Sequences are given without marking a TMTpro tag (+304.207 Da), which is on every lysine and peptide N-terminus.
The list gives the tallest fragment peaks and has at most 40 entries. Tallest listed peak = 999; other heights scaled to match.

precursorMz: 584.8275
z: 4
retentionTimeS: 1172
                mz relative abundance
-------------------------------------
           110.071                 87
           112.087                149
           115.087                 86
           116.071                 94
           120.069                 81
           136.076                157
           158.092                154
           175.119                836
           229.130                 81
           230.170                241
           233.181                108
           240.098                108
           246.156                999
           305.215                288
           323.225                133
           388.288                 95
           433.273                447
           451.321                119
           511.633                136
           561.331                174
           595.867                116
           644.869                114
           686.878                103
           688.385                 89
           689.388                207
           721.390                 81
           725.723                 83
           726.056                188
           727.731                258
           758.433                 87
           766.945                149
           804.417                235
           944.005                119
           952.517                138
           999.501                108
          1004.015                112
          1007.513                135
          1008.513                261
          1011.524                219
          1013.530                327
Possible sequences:
* QQQDQVDRNIKEAR - 0.99
Mods: only the fixed ones
Molecular formula: C85[13C]14H168N28[15N]4O32
Monoisotopic mass: 2335.2854 Da
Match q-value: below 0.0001
Protein match: Non-POU domain-containing octamer-binding protein (NONO, Q15233)
Organism: Homo sapiens
Neutral mass: 2335.281 Da
Peak identities:
112.087  imm. R-NH3
158.092  y1-NH3
175.119  y1
229.130  y2-NH3
246.156  y2
305.215  intact tag
433.273  b1
511.633  y10+++
561.331  b2
595.867  y7++
644.869  y8-NH3++
689.388  b3
758.433  y10-NH3++
766.945  y10++
804.417  b4
944.005  y13-NH3++
952.517  y13++
1013.530  b6-H2O

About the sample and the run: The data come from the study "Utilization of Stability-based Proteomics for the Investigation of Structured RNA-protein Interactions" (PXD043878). The material is from Homo sapiens. Protein digestion was performed with trypsin. The mass spectrometer used was Orbitrap Exploris 480, with HCD as the fragmentation method.